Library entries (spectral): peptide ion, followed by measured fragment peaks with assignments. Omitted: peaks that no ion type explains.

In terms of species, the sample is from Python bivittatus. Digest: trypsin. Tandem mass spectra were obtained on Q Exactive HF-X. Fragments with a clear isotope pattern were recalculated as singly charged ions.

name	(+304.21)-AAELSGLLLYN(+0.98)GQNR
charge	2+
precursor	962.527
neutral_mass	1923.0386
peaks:
112.087 (1%) = Imm-R-NH3
136.076 (3%) = Imm-Y
158.092 (1%) = y1-NH3
175.119 (8%) = y1
272.135 (4%) = y2-NH3
305.214 (8%) = tag ion
348.256 (4%) = a1
376.251 (14%) = b1
417.220 (1%) = y3
447.288 (7%) = b2
457.215 (4%) = y4-NH3
474.242 (99%) = y4
548.337 (2%) = a3
572.241 (3%) = y5-NH3
576.331 (15%) = b3
589.269 (19%) = y5
661.420 (2%) = a4
689.415 (9%) = b4
735.308 (2%) = y6-NH3
752.333 (5%) = y6
776.447 (6%) = b5
815.459 (2%) = b6-H2O
833.469 (8%) = b6
865.416 (5%) = y7
918.559 (4%) = a7
946.553 (16%) = b7
953.520 (2%) = prec-H2O^2+
978.500 (4%) = y8
1059.637 (15%) = b8
1091.582 (1%) = y9
1148.606 (6%) = y10
1172.723 (9%) = b9
1235.635 (8%) = y11
1335.786 (3%) = b10
1348.722 (9%) = y12
1450.812 (10%) = b11
1477.764 (5%) = y13
1548.802 (9%) = y14
1924.045 (100%) = prec
Confidence: confident, 99%

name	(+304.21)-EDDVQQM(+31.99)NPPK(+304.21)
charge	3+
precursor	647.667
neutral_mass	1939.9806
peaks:
257.125 (5%) = internal-QQ
278.081 (5%) = internal-M(+31.99)N
292.096 (7%) = internal-QM(+31.99)
305.214 (11%) = tag ion
406.139 (2%) = internal-QM(+31.99)N
434.257 (7%) = b1
451.320 (40%) = y1
548.373 (96%) = y2
549.285 (11%) = b2
627.415 (5%) = y3-H2O
645.425 (89%) = y3
664.311 (100%) = b3
735.384 (6%) = a4
742.441 (2%) = y4-NH3
745.369 (2%) = b4-H2O
759.469 (6%) = y4
763.379 (56%) = b4
863.444 (6%) = a5
891.438 (39%) = b5
922.498 (3%) = y5
1019.497 (11%) = b6
1182.526 (10%) = b7
1296.571 (6%) = b8
Confidence: fairly confident, 90%

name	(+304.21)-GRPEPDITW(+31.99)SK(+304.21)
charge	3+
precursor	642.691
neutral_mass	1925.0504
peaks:
305.215 (24%) = tag ion
362.236 (11%) = b1
451.320 (48%) = y1
501.311 (14%) = b2-NH3
518.338 (16%) = b2
538.352 (37%) = y2
716.438 (16%) = a4
727.407 (17%) = b4-NH3
744.433 (33%) = b4
756.423 (7%) = y3
928.518 (28%) = a6
939.486 (11%) = b6-NH3
956.513 (100%) = b6
970.556 (6%) = y5
1069.601 (7%) = b7
1142.650 (17%) = a8
1152.636 (10%) = b8-H2O
1170.647 (10%) = b8
1926.057 (37%) = prec
Confidence: fairly confident, 90%

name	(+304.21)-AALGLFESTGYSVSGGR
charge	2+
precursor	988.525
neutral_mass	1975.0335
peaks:
120.081 (19%) = Imm-F
175.119 (48%) = y1
305.215 (78%) = tag ion
348.257 (40%) = a1
376.252 (91%) = b1
447.289 (89%) = b2
560.374 (57%) = b3
562.294 (14%) = y6
617.397 (25%) = b4
730.479 (57%) = b5
782.378 (20%) = y8
970.460 (28%) = y10
971.461 (29%) = y10 M+1
980.017 (28%) = prec-NH3^2+
1006.591 (27%) = b7
1099.501 (28%) = y11
1246.570 (52%) = y12
1416.675 (100%) = y14
1529.759 (48%) = y15
Confidence: confident, 99%

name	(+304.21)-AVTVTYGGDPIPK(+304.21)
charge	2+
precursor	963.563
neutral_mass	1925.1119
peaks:
136.076 (2%) = Imm-Y
305.214 (10%) = tag ion
348.256 (3%) = a1
376.251 (17%) = b1
447.325 (2%) = a2
451.320 (9%) = y1
475.320 (16%) = b2
548.373 (100%) = y2
558.357 (3%) = b3-H2O
576.368 (14%) = b3
647.441 (2%) = a4
657.426 (5%) = b4-H2O
661.456 (2%) = y3
675.436 (16%) = b4
758.512 (26%) = y4
776.484 (12%) = b5
911.548 (2%) = a6
921.535 (5%) = b6-H2O
930.559 (2%) = y6
939.549 (4%) = b6
987.580 (4%) = y7
996.568 (4%) = b7
1053.590 (3%) = b8
1150.649 (2%) = y8
1168.617 (31%) = b9
1251.688 (4%) = y9
1265.671 (3%) = b10
1350.760 (4%) = y10
1378.755 (10%) = b11
1451.802 (2%) = y11
1926.118 (24%) = prec
Confidence: confident, 99%